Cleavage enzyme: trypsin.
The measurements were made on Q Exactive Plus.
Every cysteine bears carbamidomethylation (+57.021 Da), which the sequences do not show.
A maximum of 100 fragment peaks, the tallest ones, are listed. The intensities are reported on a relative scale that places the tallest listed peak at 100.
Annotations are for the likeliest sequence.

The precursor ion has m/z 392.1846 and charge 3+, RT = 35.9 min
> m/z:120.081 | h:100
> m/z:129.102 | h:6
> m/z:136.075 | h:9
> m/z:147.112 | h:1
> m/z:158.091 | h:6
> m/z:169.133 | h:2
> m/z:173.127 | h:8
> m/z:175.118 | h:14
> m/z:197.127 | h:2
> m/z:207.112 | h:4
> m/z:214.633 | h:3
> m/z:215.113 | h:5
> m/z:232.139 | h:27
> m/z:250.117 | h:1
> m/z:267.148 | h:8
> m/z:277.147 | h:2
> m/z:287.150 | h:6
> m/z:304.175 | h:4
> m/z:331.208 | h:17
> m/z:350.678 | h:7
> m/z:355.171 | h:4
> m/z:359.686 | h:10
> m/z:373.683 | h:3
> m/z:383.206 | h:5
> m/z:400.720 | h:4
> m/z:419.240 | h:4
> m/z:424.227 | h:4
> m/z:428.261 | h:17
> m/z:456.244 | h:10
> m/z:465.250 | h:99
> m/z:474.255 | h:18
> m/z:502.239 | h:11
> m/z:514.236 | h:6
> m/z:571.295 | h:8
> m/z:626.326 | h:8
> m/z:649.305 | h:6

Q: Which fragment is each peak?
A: imm. F at 120.081 | y1-NH3 at 158.091 | internal PV-CO at 169.133 | y1 at 175.118 | internal PV at 197.127 | y4^2 at 214.633 | y2-NH3 at 215.113 | y2 at 232.139 | a2 at 267.148 | internal FR at 304.175 | y3 at 331.208 | b6-H3PO4^2 at 373.683 | y4 at 428.261 | y8-H3PO4^2 at 465.250 | y8^2 at 514.236 | y6-H3PO4 at 626.326 | b5-H3PO4 at 649.305

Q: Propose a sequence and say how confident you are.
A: FFRES(+79.97)PVGR (prob. 0.99)

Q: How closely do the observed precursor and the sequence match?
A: Theory gives m/z 392.1850; the error is then -1.1 ppm.

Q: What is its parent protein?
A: Periphilin-1 (PPHLN1, Q8NEY8), residues 129 to 137.

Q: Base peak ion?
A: The signal at m/z 120.081 corresponds to imm. F, namely the immonium ion of phenylalanine.